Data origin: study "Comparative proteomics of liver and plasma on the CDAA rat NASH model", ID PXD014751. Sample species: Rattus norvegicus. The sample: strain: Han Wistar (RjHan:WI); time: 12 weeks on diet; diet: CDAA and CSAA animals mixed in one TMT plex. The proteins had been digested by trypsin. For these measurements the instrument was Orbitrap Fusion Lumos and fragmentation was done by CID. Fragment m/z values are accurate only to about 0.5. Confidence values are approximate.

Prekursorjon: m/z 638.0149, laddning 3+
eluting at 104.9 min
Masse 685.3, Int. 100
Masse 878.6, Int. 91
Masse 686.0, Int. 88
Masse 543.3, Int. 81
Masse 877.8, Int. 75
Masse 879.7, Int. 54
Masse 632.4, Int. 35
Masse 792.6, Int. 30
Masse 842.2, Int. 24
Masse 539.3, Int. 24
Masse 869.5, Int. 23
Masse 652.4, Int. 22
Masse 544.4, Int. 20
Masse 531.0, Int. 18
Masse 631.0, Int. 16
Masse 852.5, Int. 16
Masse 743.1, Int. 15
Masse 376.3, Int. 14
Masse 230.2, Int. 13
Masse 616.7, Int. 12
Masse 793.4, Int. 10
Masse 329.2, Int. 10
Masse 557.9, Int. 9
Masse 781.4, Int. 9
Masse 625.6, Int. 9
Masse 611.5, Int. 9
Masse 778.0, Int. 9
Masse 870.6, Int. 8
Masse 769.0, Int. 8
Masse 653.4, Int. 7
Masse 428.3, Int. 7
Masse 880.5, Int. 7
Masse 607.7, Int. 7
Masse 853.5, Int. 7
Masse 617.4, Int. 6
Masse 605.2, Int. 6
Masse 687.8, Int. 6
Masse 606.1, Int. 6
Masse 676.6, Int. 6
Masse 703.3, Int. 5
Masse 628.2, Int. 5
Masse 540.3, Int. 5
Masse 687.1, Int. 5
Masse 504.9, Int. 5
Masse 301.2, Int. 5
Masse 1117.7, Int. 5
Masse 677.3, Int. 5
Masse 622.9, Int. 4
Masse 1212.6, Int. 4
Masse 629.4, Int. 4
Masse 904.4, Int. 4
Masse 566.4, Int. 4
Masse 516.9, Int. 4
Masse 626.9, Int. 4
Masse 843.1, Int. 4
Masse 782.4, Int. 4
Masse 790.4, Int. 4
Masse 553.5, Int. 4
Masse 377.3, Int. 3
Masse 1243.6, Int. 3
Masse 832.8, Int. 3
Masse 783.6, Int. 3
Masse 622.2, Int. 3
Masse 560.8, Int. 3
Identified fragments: 685.3 [y9++], 543.3 [b3], 632.4 [parent-H2O+++], 792.6 [y11++], 539.3 [y2], 652.4 [y3], 544.4 [b3 iso1], 531.0 [b7++], 631.0 [b9++], 852.5 [y5], 743.1 [y10++], 376.3 [y1], 329.2 [b1], 781.4 [y4], 769.0 [b11++], 653.4 [y3 iso1], 428.3 [b2], 853.5 [y5 iso1], 605.2 [y8++], 703.3 [b4], 540.3 [y2 iso1], 504.9 [y6++], 301.2 [a1], 904.4 [b6], 566.4 [b8++], 782.4 [y4 iso1], 790.4 [b5], 377.3 [y1 iso1]
Peptide call: [TMT6plex]-VVDC[Carbamidomethyl]SNRAEIYK[TMT6plex] (99%)
Formula: C77[13C]8H140N20[15N]2O25S
Calculated mass: 1911.0290 Da
Order not fixed by the main ion series: none